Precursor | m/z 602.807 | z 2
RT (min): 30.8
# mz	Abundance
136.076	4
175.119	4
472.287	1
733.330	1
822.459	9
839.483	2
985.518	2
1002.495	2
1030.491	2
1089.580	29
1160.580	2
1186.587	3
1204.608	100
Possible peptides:
1. DSYPRNPTVR (strong, 90%)
Monoisotopic mass: 1203.5996 Da
Matched intensity: 97%
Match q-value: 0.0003
From protein: Sterol O-acyltransferase 1 (SOAT1, P35610)
Location: 310-319
Stretches of unproven order: S2-Y3, P4-N6, P7-V9
Ions assigned: Imm-Y (136.076); y1 (175.119); y4 (472.287); b6 (733.330); y7-NH3 (822.459); y7 (839.483); y8-NH3 (985.518); a9 (1002.495); b9 (1030.491); y9 (1089.580); parent (1204.608)

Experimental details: The biological source of the sample is Homo sapiens. The sample: extract: MHC class I immunoprecipitated peptides. Digestion enzyme: none used. What were the spectra measured on? orbitrap.